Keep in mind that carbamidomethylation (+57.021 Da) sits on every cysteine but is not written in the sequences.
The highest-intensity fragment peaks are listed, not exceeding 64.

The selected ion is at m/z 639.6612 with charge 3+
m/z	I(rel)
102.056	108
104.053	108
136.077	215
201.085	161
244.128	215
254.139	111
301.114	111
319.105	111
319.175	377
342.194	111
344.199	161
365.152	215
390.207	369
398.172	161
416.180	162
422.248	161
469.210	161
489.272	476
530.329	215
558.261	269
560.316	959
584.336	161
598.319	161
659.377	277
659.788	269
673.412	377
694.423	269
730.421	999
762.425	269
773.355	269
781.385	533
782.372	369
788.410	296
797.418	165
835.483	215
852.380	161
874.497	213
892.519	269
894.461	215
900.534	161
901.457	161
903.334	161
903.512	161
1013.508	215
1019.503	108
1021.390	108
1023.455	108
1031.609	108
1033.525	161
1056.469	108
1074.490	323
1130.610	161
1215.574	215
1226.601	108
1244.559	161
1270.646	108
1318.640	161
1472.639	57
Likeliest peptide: SAEGAAAAGTTEGLGLAVAGSR (prob. 0.99)
Calculated monoisotopic mass: 1915.9599 Da
Precursor error: +1.0 ppm
Cleavages seen: 11 of 21
Order not shown by the fragments: S1-A5, A8-T10, T11-E12, G20-R22
Explained peaks: E immonium (102.056), y3 (319.175), y4 (390.207), b5-H2O (398.172), b5 (416.180), y9^2+ (422.248), b6-H2O (469.210), y5 (489.272), b7 (558.261), y6 (560.316), y7 (673.412), y8 (730.421), y10 (900.534), b13-H2O (1056.469), b13 (1074.490), y12 (1130.610), b15 (1244.559)

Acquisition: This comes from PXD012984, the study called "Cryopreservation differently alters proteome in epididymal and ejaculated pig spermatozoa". Derived from Sus scrofa domesticus. Conditions of this sample: material: spermatozoa. The enzyme used for digestion was trypsin. Mass spectrometer used: TripleTOF 5600.